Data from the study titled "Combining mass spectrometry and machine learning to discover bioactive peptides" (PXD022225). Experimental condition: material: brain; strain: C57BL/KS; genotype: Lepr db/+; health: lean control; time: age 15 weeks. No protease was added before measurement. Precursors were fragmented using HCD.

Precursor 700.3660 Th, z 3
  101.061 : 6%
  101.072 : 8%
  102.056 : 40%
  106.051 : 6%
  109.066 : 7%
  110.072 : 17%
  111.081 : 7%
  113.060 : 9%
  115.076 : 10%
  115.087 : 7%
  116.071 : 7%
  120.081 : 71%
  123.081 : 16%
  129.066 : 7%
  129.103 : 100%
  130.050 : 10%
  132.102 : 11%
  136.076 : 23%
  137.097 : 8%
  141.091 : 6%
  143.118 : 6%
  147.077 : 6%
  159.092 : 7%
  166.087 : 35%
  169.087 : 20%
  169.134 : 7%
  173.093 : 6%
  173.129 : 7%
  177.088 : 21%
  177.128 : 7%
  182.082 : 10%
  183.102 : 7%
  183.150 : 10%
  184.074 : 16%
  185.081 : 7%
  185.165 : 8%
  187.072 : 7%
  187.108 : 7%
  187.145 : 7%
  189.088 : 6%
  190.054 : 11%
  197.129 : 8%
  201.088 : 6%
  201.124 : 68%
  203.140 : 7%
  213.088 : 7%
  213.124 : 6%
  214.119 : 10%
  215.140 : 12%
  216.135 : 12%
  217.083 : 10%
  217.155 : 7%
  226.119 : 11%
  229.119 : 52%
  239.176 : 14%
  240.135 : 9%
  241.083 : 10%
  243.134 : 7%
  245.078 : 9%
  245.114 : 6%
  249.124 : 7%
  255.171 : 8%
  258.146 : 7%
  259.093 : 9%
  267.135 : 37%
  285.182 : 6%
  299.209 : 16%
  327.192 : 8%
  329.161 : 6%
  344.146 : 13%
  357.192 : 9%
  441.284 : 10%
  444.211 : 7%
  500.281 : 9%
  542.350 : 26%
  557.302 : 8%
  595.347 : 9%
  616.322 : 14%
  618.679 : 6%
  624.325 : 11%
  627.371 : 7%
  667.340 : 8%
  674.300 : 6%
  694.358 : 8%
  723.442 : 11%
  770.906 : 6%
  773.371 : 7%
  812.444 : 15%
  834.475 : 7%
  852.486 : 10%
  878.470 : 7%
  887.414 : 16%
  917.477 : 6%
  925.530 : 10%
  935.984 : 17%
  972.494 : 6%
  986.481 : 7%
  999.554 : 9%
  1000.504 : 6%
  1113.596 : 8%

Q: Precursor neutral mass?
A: 2098.076 Da, which is the difference m/z − 1.00728 multiplied by 3.

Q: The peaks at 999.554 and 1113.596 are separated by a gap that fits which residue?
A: The spacing comes out at 114.042. That corresponds to asparagine (N), residue mass 114.043.

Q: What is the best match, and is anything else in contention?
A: VEDSKDVNVNFEKSKLTF [99%]

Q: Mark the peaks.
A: 102.056 is immonium E; 120.081 is immonium F; 166.087 is y1; 201.124 is a2; 229.119 is b2; 249.124 is y2-H2O; 267.135 is y2; 344.146 is b3; 444.211 is b8^2; 500.281 is y8^2; 557.302 is y9^2; 595.347 is y5; 624.325 is y16^3; 667.340 is y17^3; 674.300 is b6; 694.358 is p-H2O^3; 723.442 is y6; 770.906 is y13^2; 773.371 is b7; 834.475 is y7-H2O; 852.486 is y7; 878.470 is y15^2; 887.414 is b8; 935.984 is y16^2; 986.481 is b9; 999.554 is y8; 1000.504 is y17^2; 1113.596 is y9